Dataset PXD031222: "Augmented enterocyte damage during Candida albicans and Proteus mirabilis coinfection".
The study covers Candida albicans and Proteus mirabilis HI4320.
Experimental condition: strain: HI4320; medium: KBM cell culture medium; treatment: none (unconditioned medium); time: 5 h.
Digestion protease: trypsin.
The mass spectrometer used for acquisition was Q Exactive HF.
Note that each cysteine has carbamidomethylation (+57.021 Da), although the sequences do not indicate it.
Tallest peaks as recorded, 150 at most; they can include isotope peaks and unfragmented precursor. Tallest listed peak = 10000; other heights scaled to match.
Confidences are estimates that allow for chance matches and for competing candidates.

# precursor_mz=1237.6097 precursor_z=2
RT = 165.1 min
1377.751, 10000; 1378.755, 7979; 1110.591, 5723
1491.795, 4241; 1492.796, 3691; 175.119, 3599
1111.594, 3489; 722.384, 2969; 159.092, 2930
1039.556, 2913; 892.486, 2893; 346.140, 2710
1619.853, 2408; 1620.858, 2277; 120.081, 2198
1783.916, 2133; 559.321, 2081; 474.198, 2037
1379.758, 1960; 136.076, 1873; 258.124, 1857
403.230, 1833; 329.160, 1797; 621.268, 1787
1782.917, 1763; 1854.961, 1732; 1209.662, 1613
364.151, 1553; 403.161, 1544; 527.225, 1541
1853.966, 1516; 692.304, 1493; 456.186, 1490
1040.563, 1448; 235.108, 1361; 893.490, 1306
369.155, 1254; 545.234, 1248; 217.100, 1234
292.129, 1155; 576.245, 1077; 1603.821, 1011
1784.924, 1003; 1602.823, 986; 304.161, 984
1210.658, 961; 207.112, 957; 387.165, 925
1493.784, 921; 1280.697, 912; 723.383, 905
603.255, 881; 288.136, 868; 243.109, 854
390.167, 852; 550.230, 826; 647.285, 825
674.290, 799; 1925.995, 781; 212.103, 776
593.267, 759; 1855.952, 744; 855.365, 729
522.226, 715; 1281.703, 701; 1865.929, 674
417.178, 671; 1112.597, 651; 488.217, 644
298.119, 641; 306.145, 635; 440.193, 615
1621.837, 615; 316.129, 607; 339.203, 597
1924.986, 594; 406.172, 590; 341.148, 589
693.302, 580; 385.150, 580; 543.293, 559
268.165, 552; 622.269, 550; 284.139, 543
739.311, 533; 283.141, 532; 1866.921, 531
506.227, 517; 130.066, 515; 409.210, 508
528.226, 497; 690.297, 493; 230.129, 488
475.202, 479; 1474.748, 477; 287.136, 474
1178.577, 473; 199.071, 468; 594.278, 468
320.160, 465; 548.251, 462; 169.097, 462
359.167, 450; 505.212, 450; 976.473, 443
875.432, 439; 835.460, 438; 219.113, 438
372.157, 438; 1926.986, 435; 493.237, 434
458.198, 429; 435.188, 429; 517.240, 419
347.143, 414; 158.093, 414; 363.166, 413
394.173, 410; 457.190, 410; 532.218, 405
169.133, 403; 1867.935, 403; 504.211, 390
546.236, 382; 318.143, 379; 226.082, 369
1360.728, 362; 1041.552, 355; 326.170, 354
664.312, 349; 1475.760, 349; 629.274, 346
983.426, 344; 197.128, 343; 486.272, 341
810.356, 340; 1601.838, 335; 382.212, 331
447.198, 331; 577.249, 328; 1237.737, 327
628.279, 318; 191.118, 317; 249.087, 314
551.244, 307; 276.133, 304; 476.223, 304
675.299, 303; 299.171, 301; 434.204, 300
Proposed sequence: FSEWAAYQNPAVAFGIYGVVER
Reliability: 99%
Runners-up: none
Theoretical neutral mass: 2473.2066 Da | Precursor error: -0.7 ppm | Matched intensity: 81% | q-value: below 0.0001 | Protein: PTS system glucose-specific EIICB component (ptsG, B4F2E0) | Residues: 182-203 | Organism: Proteus mirabilis | Precursor neutral mass: 2473.205 Da | Order taken from the database: F1-S2, G18-V19
Labelled peaks:
mz,ion
120.081,immonium F
136.076,immonium Y
158.093,y1-NH3
159.092,immonium W
169.097,internal PA
175.119,y1
191.118,internal AF-CO
207.112,a2
212.103,internal NP
217.100,b2-H2O
219.113,internal AF
230.129,internal WA-CO
235.108,b2
243.109,internal QN
258.124,internal WA
268.165,internal PAV
276.133,internal AFG
283.141,internal NPA
287.136,y2-NH3
288.136,internal EW-CO
292.129,internal YQ
298.119,internal EW-H2O
304.161,y2
306.145,internal AAY
316.129,internal EW
320.160,internal YGV
329.160,internal WAA
339.203,internal PAVA
346.140,b3-H2O
347.143,b3-H2O M+1
363.166,internal AYQ
364.151,b3
369.155,internal EWA-H2O
385.150,internal SEW-H2O
387.165,internal EWA
403.161,internal SEW
403.230,y3
406.172,internal YQN
434.204,internal AAYQ
474.198,internal SEWA
475.202,internal SEWA M+1
486.272,internal PAVAF
532.218,b4-H2O
543.293,internal PAVAFG
550.230,b4
559.321,y5
593.267,a5
603.255,b5-H2O
621.268,b5
622.269,b5 M+1
664.312,a6
674.290,b6-H2O
675.299,b6-H2O M+1
692.304,b6
693.302,b6 M+1
722.384,y6
723.383,y6 M+1
835.460,y7
855.365,b7
892.486,y8
893.490,y8 M+1
983.426,b8
1039.556,y9
1040.563,y9 M+1
1110.591,y10
1111.594,y10 M+1
1112.597,y10 M+2
1209.662,y11
1210.658,y11 M+1
1280.697,y12
1281.703,y12 M+1
1360.728,y13-NH3
1377.751,y13
1378.755,y13 M+1
1379.758,y13 M+2
1491.795,y14
1492.796,y14 M+1
1601.838,y15-H2O
1602.823,y15-NH3
1603.821,y15-NH3 M+1
1619.853,y15
1620.858,y15 M+1
1782.917,y16
1783.916,y16 M+1
1784.924,y16 M+2
1853.966,y17
1854.961,y17 M+1
1855.952,y17 M+2
1924.986,y18
1925.995,y18 M+1
1926.986,y18 M+2